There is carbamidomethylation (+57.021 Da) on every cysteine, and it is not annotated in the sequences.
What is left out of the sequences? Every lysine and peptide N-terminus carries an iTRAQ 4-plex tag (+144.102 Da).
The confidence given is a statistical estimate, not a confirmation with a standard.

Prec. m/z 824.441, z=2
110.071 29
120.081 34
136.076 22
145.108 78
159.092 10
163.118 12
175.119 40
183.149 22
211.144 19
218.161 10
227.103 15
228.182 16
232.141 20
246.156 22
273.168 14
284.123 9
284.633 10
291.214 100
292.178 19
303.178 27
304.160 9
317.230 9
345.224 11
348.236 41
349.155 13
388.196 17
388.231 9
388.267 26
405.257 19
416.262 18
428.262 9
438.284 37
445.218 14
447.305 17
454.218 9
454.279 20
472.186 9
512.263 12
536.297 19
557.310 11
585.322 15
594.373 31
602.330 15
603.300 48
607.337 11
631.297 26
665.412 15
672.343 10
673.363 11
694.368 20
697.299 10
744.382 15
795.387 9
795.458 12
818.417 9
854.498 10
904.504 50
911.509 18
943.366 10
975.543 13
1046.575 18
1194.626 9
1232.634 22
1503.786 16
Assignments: 120.081 immonium F, 145.108 whole tag, 175.119 y1, 232.141 b1, 303.178 b2, 388.267 a3, 416.262 b3, 602.330 b5, 673.363 b6, 904.504 y9, 975.543 y10, 1046.575 y11, 1232.634 y13
Best candidate: SALGEAAGAAGFNVLR [highly likely]
PTMs: only the fixed ones
Elemental formula: C69[13C]3H118N21[15N]O22
Intensity explained: 29%
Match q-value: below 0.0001
Protein: Heat shock 70 kDa protein 14 (Hspa14, Q99M31)
Position in protein: 153-168
Organism: Mus musculus
Neutral mass: 1646.867 Da
Residues the ladder does not order: G4-E5, G8-L15

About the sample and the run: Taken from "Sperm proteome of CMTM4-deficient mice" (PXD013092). Sampled organism(s): Mus musculus. The sample: material: sperm; itraq mix: Cmtm4 knockout and wild type. Protease: trypsin. Instrument used: Q Exactive.